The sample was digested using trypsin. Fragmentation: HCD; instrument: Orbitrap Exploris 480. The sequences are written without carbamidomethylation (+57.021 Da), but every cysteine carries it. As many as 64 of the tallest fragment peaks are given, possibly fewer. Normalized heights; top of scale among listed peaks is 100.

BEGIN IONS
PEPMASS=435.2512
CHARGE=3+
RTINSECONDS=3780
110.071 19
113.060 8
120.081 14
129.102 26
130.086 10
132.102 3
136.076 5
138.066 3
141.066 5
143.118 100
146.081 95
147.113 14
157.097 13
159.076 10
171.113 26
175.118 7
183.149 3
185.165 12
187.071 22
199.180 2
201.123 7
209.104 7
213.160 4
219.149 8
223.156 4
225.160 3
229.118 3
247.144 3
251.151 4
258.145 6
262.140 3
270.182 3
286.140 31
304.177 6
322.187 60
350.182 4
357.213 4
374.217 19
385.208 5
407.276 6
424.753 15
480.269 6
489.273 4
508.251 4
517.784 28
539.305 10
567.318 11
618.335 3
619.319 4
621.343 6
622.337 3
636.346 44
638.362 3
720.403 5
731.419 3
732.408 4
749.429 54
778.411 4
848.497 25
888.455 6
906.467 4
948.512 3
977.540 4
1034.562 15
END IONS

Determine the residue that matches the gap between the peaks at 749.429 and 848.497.
gap=99.068; residue=valine (V); residue mass=99.068

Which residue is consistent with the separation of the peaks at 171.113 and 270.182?
It works out to 99.069, which fits valine (V) (residue mass 99.068).

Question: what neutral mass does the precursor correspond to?
It comes to 1302.732 Da, via (m/z − 1.00728) × 3.

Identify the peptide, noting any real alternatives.
GLVGEVIGRFEK (very strong)

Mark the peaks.
120.08 imm. F, 129.10 y1-H2O, 130.09 y1-NH3, 143.12 a2, 147.11 y1, 157.10 internal VG, 159.08 internal GE-CO, 171.11 b2, 185.17 internal LV-CO, 187.07 internal GE, 201.12 internal EV-CO, 213.16 internal LV, 229.12 internal EV, 258.15 y2-H2O, 270.18 b3, 286.14 internal VGE, 304.18 internal RF, 385.21 internal VGEV, 424.75 y7++, 480.27 y8-H2O++, 489.27 y8++, 517.78 y9++, 567.32 y10++, 618.34 y5-H2O, 619.32 y5-NH3, 636.35 y5, 731.42 y6-H2O, 732.41 y6-NH3, 749.43 y6, 848.50 y7, 977.54 y8, 1034.56 y9

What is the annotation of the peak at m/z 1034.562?
The ion at m/z 1034.562 is y9, corresponding to the last 9 residues (GEVIGRFEK), charge 1+.

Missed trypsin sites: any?
Yes; the enzyme missed 1, after R9.

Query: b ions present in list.
b2 and b3.